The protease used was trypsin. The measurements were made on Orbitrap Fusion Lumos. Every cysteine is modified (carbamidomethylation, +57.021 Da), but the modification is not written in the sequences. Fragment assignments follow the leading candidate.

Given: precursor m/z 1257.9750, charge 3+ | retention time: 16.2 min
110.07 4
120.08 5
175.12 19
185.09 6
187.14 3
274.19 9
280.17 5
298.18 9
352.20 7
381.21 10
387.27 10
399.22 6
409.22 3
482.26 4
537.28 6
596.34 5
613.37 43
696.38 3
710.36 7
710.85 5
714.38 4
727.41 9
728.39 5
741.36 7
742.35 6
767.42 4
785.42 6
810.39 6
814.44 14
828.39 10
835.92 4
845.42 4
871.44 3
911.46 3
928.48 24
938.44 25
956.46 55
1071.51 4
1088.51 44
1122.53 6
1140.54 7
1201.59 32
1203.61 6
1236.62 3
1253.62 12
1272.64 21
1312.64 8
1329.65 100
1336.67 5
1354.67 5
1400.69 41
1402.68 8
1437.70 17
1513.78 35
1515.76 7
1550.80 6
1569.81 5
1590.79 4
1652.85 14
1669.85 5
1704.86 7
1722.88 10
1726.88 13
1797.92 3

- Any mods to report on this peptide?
  No, there is none to report.

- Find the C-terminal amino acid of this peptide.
  Residue: arginine (R).

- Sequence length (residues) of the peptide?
  It has 37 residues.

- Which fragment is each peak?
  immonium H: 110.07
immonium F: 120.08
y1: 175.12
PS internal: 185.09
a2: 187.14
y2: 274.19
PSL-18 internal: 280.17
PSL internal: 298.18
b3: 352.20
y3: 387.27
PSLT internal: 399.22
b4: 409.22
b5: 537.28
y5-17: 596.34
y5: 613.37
y6: 727.41
b7: 741.36
b8-18: 810.39
y7: 814.44
b8: 828.39
y8-17: 911.46
y8: 928.48
b9-18: 938.44
b9: 956.46
y9: 1088.51
b11-18: 1122.53
b11: 1140.54
y10: 1201.59
b12: 1253.62
y11: 1272.64
y12-17: 1312.64
y12: 1329.65
b13-18: 1336.67
b13: 1354.67
y13: 1400.69
b14-18: 1437.70
y14: 1513.78
b15-18: 1550.80
b16: 1669.85
b17-18: 1722.88
y17: 1726.88
y18: 1797.92

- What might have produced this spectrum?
  #1 TLHGQGFSQPSLTTLTAFSAGGVLAGALCNSNPELVR, probability 0.99